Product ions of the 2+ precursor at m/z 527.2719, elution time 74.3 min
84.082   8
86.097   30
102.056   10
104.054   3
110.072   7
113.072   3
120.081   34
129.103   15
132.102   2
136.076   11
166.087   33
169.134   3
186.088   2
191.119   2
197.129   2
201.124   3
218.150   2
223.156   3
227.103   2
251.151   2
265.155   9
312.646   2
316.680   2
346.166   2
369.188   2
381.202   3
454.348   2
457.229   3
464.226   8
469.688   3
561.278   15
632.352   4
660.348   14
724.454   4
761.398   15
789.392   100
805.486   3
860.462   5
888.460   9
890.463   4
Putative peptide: GRSYPVEVF
Estimated confidence: 99%
Competing matches: none
Modifications: none; Calculated mass: 1052.5291 Da; Intensity explained: 71%; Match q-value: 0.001; Taxon: Homo sapiens; Measured neutral mass: 1052.529 Da
Annotated peaks:
* 789.392 = b7
* 120.081 = immonium F
* 166.087 = y1
* 561.278 = b5
* 761.398 = a7
* 660.348 = b6
* 136.076 = immonium Y
* 102.056 = immonium E
* 888.460 = b8
* 265.155 = y2
* 464.226 = b4
* 860.462 = a8
* 632.352 = a6
* 169.134 = internal PV-CO
* 197.129 = internal PV

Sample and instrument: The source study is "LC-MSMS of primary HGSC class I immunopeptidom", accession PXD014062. The origin of the sample is Homo sapiens. Survey of the MHC class I immunopeptidome of primary high-grade serous ovarian cancer tumors to find tumor-specific antigens, including those from non-exonic and aberrantly expressed sequences. Each tumor was analysed separately, with some tumors injected twice; there are no treatment or control groups. Recorded for this sample: material: ovarian tumor tissue; clinical group: high-grade serous ovarian carcinoma; extract: MHC class I immunoprecipitated peptides (W6/32). A protease was not used on the sample before the peptides were measured. Acquisition instrument: Q Exactive HF.